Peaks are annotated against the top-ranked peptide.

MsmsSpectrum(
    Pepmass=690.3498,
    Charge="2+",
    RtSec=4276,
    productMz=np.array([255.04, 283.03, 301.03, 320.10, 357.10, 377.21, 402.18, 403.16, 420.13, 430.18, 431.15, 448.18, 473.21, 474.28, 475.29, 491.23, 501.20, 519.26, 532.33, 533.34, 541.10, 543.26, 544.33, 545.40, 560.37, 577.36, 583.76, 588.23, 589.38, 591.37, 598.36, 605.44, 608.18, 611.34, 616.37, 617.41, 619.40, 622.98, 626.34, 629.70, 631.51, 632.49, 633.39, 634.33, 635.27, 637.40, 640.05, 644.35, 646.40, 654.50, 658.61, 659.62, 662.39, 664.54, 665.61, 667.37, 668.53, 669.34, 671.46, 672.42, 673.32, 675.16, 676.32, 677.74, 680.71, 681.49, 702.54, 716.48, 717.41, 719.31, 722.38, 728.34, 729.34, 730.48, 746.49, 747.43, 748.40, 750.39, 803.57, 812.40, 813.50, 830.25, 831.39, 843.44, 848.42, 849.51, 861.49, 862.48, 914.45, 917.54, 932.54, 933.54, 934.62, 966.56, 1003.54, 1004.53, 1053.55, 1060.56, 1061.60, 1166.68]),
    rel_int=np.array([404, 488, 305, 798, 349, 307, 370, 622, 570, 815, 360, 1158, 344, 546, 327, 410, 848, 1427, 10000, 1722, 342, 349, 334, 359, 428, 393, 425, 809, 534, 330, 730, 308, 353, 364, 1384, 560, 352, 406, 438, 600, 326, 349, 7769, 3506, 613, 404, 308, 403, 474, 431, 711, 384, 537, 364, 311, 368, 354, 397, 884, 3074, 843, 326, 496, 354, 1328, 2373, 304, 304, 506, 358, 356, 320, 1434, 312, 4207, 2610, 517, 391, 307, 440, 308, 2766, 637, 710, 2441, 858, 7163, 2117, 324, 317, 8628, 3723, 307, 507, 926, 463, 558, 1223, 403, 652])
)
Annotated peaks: b3 at 320.10; b4 at 377.21; b5-H2O at 430.18; b5 at 448.18; b6-H2O at 501.20; b6 at 519.26; y4 at 532.33; y4 M+1 at 533.34; y11 2+ at 588.23; y5-NH3 at 616.37; y5-NH3 M+1 at 617.41; y5 at 633.39; p-H2O 2+ at 681.49; b8-H2O at 729.34; b8-H2O M+1 at 730.48; y6 at 746.49; b9 at 848.42; b9 M+1 at 849.51; y7 at 861.49; y7 M+1 at 862.48; y8 at 932.54; y8 M+1 at 933.54; y9 at 1003.54; y9 M+1 at 1004.53; y10 at 1060.56; y10 M+1 at 1061.60
Peptide candidates:
1. FGDGAADLTPLFR (almost certain)
PTMs: none
Elemental formula: C63H94N16O19
Precursor mass error: -2.2 ppm
Share of listed intensity explained: 60%
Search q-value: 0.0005
Observed mass: 1378.685 Da
Order not fixed by the main ion series: F1-G2, P10-R13

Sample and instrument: The peptides result from digestion with trypsin. Spectra were recorded on LTQ Orbitrap Velos using CID fragmentation. Fragment m/z values are accurate only to about 0.5.